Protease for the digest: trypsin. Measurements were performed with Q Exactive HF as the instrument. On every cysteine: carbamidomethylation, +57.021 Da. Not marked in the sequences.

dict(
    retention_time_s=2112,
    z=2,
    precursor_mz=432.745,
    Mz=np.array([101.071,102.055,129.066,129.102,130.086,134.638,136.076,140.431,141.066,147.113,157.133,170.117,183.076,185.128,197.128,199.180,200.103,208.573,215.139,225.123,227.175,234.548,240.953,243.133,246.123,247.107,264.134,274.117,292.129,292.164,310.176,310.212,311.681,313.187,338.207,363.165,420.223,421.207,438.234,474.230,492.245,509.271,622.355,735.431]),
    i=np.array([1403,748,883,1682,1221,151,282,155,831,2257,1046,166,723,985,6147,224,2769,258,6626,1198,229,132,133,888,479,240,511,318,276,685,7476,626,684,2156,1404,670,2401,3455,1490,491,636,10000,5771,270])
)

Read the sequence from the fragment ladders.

Neutral mass 863.475 Da (precursor m/z 432.745, 2+).

y series (read from the C-terminus; start 19.018, water plus a proton):
y1 147.113: +128.095 = K
y2 310.176: +163.063 = Y
y3 438.234: +128.058 = Q
y4 509.271: +71.037 = A
y5 622.355: +113.084 = L/I
Last y ion to MH+: 242.13 = a gap that could be E + L/I, or K + N

That gives (242.13 Da)LAQYK; these steps do not settle the rest. Read L as L or I.

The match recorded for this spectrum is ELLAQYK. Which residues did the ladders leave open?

EL accounts for the 242.13 gap (calc. 242.127).
The peptide's calculated mass is 863.475 Da.

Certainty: 99%
Identified fragments: 101.07 [Q immonium], 102.06 [a1], 129.10 [y1-H2O], 130.09 [y1-NH3], 136.08 [Y immonium], 147.11 [y1], 157.13 [internal-LA-CO], 185.13 [internal-LA], 199.18 [internal-LL-CO], 200.10 [internal-AQ], 215.14 [a2], 225.12 [b2-H2O], 227.18 [internal-LL], 243.13 [b2], 264.13 [internal-QY-CO], 292.13 [internal-QY], 292.16 [y2-H2O], 310.18 [y2], 311.68 [y5++], 313.19 [internal-LAQ], 338.21 [b3-H2O], 363.17 [internal-AQY], 420.22 [y3-H2O], 421.21 [y3-NH3], 438.23 [y3], 492.25 [y4-NH3], 509.27 [y4], 622.36 [y5]